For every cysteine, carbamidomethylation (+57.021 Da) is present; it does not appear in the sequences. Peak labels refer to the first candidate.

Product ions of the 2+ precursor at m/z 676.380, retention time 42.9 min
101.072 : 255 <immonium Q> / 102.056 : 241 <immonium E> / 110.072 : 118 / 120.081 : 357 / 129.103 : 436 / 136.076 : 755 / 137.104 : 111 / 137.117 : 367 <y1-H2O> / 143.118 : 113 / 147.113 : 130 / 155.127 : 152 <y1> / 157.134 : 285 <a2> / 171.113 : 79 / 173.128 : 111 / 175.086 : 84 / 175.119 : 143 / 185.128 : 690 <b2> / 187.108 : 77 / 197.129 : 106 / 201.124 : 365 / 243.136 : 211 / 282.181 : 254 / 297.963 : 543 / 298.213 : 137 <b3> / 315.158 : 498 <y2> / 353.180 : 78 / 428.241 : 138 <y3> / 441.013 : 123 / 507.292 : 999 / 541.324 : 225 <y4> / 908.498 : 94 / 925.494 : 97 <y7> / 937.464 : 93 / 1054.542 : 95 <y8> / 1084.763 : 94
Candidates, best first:
* LALEQQQLICK(+8.01) (confidence 99%)
Cleavages seen: 7 of 10
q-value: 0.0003

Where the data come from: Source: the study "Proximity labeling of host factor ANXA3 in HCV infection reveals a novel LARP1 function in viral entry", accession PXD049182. The study looks for host proteins near annexin A3 (ANXA3) in hepatitis C virus-infected hepatoma cells, using BioID2 proximity labeling with SILAC quantification. ANXA3-BioID2 or BioID2-only cells, HCV-infected or uninfected, were biotin-labeled. Recorded for this sample: organism: Homo sapiens; hepatitis C virus; strain: Huh7.5; material: cell lysate streptavidin pull-down; extract: biotinylated proteins, streptavidin enrichment, in-gel trypsin digest. Protein digestion was performed with trypsin. The peptide ions were fragmented by HCD; the mass spectrometer was Q Exactive.